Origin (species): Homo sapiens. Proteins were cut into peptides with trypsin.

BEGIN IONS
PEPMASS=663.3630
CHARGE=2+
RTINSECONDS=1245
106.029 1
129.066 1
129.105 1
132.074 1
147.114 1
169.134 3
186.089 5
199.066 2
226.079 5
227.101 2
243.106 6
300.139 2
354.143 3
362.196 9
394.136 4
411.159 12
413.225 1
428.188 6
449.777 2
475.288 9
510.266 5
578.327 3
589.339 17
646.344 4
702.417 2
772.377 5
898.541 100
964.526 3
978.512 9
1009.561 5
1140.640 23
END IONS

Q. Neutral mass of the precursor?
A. Applying (m/z − 1.00728) × 2 yields 1324.711 Da.

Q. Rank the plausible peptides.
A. GQNQPVLNITNK
Match confidence: very high, 99%

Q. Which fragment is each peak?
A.
ion	m/z
y1	147.11
b2	186.09
b4-17	411.16
b4	428.19
y8^2	449.78
y4	475.29
y5	589.34
y6	702.42
y8	898.54
b9	964.53
y9-17	1009.56
y10	1140.64

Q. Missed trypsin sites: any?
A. None were missed.

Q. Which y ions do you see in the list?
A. y1, y4, y5, y6, y8 and y10.